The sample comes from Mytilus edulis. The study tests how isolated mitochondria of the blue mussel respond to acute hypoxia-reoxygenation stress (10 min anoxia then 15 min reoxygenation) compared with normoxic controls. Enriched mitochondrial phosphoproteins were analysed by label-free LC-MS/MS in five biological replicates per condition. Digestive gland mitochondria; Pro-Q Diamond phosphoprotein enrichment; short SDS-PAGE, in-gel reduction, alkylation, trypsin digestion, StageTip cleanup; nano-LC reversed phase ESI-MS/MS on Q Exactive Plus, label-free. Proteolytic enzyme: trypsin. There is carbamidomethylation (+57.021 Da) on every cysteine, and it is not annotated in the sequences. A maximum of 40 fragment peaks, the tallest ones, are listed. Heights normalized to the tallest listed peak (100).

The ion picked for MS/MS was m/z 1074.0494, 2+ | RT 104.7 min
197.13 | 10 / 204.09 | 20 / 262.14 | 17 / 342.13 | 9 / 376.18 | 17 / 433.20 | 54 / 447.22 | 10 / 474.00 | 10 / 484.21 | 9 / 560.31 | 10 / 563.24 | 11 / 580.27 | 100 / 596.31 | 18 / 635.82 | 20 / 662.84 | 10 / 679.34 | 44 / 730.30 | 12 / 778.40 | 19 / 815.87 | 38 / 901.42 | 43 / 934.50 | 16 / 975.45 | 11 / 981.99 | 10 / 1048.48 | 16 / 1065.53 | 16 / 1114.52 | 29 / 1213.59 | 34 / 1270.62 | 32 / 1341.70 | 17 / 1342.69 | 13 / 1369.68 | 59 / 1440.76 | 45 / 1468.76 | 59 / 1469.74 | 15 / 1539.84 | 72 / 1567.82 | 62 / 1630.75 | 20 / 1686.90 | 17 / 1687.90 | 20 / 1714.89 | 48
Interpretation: GMALNLERDNVGVVVFGNDK
P(correct): 90%
Not ruled out: none
Elemental formula: C92H151N27O30S
Calculated monoisotopic mass: 2146.0841 Da
Precursor error: +0.1 ppm
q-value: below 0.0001
Neutral mass: 2146.084 Da
Order not shown by the fragments: G1-N10, D19-K20
Explained peaks: 262.14: y2; 376.18: y3; 433.20: y4; 563.24: y5-NH3; 580.27: y5; 635.82: b12²⁺; 679.34: y6; 934.50: y9; 1065.53: p-NH3²⁺; 1114.52: b10; 1213.59: b11; 1270.62: b12; 1369.68: b13; 1440.76: a14; 1468.76: b14; 1567.82: b15; 1686.90: a16; 1687.90: a16+i; 1714.89: b16